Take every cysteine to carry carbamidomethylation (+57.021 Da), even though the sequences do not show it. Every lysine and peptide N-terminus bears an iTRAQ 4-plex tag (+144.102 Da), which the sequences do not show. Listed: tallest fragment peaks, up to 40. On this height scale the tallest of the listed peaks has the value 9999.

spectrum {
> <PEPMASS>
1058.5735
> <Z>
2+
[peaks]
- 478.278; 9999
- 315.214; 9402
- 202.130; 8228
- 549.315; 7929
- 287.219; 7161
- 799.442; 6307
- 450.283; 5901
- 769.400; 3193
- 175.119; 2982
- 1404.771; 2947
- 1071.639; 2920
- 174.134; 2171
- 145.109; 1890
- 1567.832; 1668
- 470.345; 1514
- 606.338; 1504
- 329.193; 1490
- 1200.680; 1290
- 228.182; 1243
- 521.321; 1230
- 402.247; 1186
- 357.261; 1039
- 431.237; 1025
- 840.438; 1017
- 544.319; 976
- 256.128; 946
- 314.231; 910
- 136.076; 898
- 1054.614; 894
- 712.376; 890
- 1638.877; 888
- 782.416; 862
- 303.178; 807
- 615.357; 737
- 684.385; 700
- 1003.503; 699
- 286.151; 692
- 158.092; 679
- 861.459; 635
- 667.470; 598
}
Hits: {"GIYAYGFEKPSAIQQR": "99%"}
Theoretical neutral mass: 2115.1357 Da | Intensity explained: 91% | Cleavages seen: 14 of 15 | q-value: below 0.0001 | Precursor neutral mass: 2115.132 Da | Residues whose order the peaks leave open: P10-S11
Annotated peaks: 175.119 [y(1)] | 303.178 [y(2)] | 431.237 [y(3)] | 544.319 [y(4)] | 615.357 [y(5)] | 799.442 [y(7)] | 1071.639 [y(8)] | 1200.680 [y(9)] | 1404.771 [y(11)] | 1567.832 [y(12)] | 1638.877 [y(13)] | 202.130 [b(1)] | 315.214 [b(2)] | 478.278 [b(3)] | 549.315 [b(4)] | 712.376 [b(5)] | 769.400 [b(6)] | 158.092 [y(1)-NH3] | 286.151 [y(2)-NH3] | 684.385 [y(6)-H2O] | 782.416 [y(7)-NH3] | 1054.614 [y(8)-NH3] | 174.134 [a(1)] | 287.219 [a(2)] | 450.283 [a(3)] | 521.321 [a(4)] | 256.128 [internal PSA] | 402.247 [internal EK] | 606.338 [internal GFEK] | 136.076 [imm Y] | 145.109 [whole tag]

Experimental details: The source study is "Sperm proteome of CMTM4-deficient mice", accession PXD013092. In terms of species, the sample is from Mus musculus. Recorded for this sample: material: sperm; itraq mix: Cmtm4 knockout and wild type. Enzyme used for proteolysis: trypsin. Data acquired on Q Exactive.